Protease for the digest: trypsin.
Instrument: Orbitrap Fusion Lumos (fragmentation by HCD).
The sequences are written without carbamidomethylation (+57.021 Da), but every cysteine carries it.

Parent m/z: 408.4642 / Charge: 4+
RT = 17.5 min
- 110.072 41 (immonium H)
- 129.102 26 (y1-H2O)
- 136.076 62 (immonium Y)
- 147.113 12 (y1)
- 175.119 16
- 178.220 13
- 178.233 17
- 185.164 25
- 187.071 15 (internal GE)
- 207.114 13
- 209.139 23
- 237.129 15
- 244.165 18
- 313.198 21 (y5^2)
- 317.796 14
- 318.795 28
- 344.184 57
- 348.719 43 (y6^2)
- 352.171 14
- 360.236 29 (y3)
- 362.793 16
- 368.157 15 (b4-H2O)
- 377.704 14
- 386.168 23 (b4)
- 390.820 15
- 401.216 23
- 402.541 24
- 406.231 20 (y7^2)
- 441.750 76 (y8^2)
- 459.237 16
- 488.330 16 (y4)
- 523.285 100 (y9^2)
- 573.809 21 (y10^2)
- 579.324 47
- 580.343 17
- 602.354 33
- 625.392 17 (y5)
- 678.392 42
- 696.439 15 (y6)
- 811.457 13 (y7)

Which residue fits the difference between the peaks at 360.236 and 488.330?
gap=128.094; residue=lysine (K); residue mass=128.095

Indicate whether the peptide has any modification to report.
No, none to report.

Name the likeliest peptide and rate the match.
1) QAGEVTYADAHKGRK, probability 0.99

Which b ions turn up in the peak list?
b4.

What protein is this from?
Serine/arginine-rich splicing factor 4 (Srsf4, Q8VE97), residues 126 to 140.

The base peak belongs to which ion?
The annotation at m/z 523.285 is y9^2, which stands for the last 9 residues (YADAHKGRK), charge 2+.

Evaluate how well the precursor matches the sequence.
Error +3.3 ppm vs. calculated m/z 408.4629.